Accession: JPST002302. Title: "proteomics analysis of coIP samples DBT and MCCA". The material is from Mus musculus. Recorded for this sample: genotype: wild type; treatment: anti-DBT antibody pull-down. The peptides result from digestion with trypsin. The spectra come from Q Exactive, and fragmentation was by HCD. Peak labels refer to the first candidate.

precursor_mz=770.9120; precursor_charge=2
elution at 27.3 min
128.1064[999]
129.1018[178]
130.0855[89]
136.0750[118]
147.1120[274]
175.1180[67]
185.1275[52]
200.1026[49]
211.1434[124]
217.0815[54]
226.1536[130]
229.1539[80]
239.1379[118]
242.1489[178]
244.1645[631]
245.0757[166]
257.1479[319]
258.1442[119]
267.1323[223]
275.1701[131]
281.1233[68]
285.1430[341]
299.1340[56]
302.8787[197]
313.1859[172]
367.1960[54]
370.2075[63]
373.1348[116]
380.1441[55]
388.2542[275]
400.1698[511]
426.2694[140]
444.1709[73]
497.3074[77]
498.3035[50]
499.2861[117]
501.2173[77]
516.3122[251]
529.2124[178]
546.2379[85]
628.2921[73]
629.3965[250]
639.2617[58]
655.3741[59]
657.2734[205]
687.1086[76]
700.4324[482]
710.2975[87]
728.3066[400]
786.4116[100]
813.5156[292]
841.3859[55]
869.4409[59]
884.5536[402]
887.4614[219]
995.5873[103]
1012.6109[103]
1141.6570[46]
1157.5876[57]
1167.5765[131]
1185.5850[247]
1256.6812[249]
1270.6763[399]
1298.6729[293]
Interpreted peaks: y1 +K = 147.11 | y2 +Q = 275.17 | y3 +L = 388.25 | y4 +Q = 516.31 | y5 +L = 629.40 | y6 +A = 700.43 | y7 +L = 813.52 | y8 +A = 884.55 | y9 +Q = 1012.61 | y10 +E = 1141.66 | y11 +D = 1256.68 | b2 +(+42.01)-IE = 285.14 | b3 +D = 400.17 | b4 +E = 529.21 | b5 +Q = 657.27 | b6 +A = 728.31 | b7 +L = 841.39 | y1-18 = 129.10 | y1-17 = 130.09 | y2-17 = 258.14 | y4-18 = 498.30 | y4-17 = 499.29 | y9-17 = 995.59 | b2-18 = 267.13 | b5-18 = 639.26 | b6-18 = 710.30 | a1 = 128.11 | a2 = 257.15 | a4 = 501.22 | int. AL = 185.13 | int. QA = 200.10 | int. ED-28 = 217.08 | int. LQ = 242.15 | int. ED = 245.08 | int. QAL = 313.19 | int. QLQ = 370.21 | int. DEQ = 373.13 | int. LALQ = 426.27 | int. DEQA = 444.17
Peptide: (+42.01)-IEDEQALALQLQK, probability 90%
Modifications: acetylation on the N-terminus | Chemical formula: C67H113N17O24 | Theoretical neutral mass: 1539.8144 Da | Share of listed intensity explained: 69% | Backbone bonds with an ion: 11 of 12 | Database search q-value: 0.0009 | Taxon: Mus musculus | Stretches of unproven order: I1-E2